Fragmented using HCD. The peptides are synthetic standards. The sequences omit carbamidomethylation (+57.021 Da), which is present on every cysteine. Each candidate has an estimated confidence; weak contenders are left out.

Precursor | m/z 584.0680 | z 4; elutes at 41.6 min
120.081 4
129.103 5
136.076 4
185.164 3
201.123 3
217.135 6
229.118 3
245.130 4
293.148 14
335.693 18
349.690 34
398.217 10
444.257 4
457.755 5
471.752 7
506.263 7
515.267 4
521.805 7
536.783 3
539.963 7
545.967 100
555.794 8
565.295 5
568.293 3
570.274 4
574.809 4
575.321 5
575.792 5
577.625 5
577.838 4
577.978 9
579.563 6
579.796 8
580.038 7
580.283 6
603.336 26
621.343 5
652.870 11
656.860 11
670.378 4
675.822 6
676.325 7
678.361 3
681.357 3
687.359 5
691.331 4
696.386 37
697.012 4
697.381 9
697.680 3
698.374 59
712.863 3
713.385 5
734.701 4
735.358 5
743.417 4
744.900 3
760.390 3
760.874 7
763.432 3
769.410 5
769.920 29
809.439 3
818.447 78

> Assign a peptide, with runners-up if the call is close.
RHYGALPFSVYSVLGNKPATR (prob. 99%)

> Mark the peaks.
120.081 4 immonium F
129.103 5 ?
136.076 4 immonium Y
185.164 3 ?
201.123 3 ?
217.135 6 internal PF-CO
229.118 3 b3++
245.130 4 internal PF
293.148 14 b5++
335.693 18 ?
349.690 34 b6++
398.217 10 b7++
444.257 4 y4
457.755 5 ?
471.752 7 b8++
506.263 7 b9-H2O++
515.267 4 b9++
521.805 7 y10++
536.783 3 ?
539.963 7 ?
545.967 100 y15+++
555.794 8 b10-H2O++
565.295 5 ?
568.293 3 ?
570.274 4 ?
574.809 4 ?
575.321 5 ?
575.792 5 ?
577.625 5 ?
577.838 4 ?
577.978 9 ?
579.563 6 precursor-H2O++++
579.796 8 ?
580.038 7 ?
580.283 6 ?
603.336 26 y11++
621.343 5 ?
652.870 11 y12++
656.860 11 ?
670.378 4 a6
675.822 6 ?
676.325 7 ?
678.361 3 ?
681.357 3 ?
687.359 5 ?
691.331 4 ?
696.386 37 y13++
697.012 4 ?
697.381 9 ?
697.680 3 ?
698.374 59 b6
712.863 3 ?
713.385 5 ?
734.701 4 ?
735.358 5 ?
743.417 4 y7
744.900 3 ?
760.390 3 ?
760.874 7 ?
763.432 3 ?
769.410 5 ?
769.920 29 y14++
809.439 3 y15-H2O++
818.447 78 y15++

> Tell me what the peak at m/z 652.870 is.
Assignment for m/z 652.870: y12++, i.e. the last 12 residues (VYSVLGNKPATR), charge 2+.

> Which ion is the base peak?
mz=545.967; ion=y15+++; description=the last 15 residues (PFSVYSVLGNKPATR), charge 3+

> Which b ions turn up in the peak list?
b3, b5, b6, b7, b8 and b9.